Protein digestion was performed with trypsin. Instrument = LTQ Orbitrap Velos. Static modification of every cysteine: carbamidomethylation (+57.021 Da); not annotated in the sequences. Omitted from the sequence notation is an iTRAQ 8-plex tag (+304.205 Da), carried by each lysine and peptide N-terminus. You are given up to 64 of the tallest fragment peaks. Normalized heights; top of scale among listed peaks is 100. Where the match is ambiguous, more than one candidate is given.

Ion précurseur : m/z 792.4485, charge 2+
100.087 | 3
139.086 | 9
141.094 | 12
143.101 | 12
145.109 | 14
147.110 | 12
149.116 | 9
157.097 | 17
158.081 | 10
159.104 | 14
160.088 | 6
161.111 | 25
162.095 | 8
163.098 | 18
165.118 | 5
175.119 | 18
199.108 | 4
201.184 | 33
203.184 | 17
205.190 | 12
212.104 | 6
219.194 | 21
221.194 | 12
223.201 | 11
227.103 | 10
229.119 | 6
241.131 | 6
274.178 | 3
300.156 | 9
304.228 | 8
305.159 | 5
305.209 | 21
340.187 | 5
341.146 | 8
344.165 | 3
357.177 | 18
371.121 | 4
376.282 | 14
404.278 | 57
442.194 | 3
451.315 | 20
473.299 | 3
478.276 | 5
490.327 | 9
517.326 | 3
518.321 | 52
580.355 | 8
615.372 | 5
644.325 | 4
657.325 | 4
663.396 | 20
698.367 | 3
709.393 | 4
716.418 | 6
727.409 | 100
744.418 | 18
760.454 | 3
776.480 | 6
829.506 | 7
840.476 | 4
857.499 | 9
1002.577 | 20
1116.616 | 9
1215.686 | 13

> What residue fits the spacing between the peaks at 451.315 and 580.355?
That is a gap of 129.040, so it matches glutamate (E) (residue mass 129.043).

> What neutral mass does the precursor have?
Result 1582.882 Da; calc: (m/z − 1.00728) × 2.

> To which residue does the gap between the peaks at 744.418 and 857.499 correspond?
A gap of 113.081 fits leucine or isoleucine (L/I), residue mass 113.084.

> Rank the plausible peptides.
VNPEIM[+15.9949]EK
P(correct): 99%
Close rivals: none in contention

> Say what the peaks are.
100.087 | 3 unknown
139.086 | 9 unknown
141.094 | 12 unknown
143.101 | 12 unknown
145.109 | 14 unknown
147.110 | 12 unknown
149.116 | 9 unknown
157.097 | 17 unknown
158.081 | 10 unknown
159.104 | 14 unknown
160.088 | 6 unknown
161.111 | 25 unknown
162.095 | 8 unknown
163.098 | 18 unknown
165.118 | 5 unknown
175.119 | 18 unknown
199.108 | 4 unknown
201.184 | 33 unknown
203.184 | 17 unknown
205.190 | 12 unknown
212.104 | 6 unknown
219.194 | 21 unknown
221.194 | 12 unknown
223.201 | 11 unknown
227.103 | 10 unknown
229.119 | 6 unknown
241.131 | 6 unknown
274.178 | 3 unknown
300.156 | 9 unknown
304.228 | 8 unknown
305.159 | 5 unknown
305.209 | 21 intact tag
340.187 | 5 int(PEI)
341.146 | 8 int(NPE)
344.165 | 3 unknown
357.177 | 18 unknown
371.121 | 4 unknown
376.282 | 14 a1
404.278 | 57 b1
442.194 | 3 unknown
451.315 | 20 y1
473.299 | 3 unknown
478.276 | 5 unknown
490.327 | 9 a2
517.326 | 3 unknown
518.321 | 52 b2
580.355 | 8 y2
615.372 | 5 b3
644.325 | 4 unknown
657.325 | 4 unknown
663.396 | 20 y3-CH4SO
698.367 | 3 unknown
709.393 | 4 unknown
716.418 | 6 a4
727.409 | 100 unknown
744.418 | 18 b4
760.454 | 3 unknown
776.480 | 6 y4-CH4SO
829.506 | 7 a5
840.476 | 4 y4
857.499 | 9 b5
1002.577 | 20 y6-CH4SO
1116.616 | 9 y7-CH4SO
1215.686 | 13 unknown

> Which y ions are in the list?
y1, y2 and y4.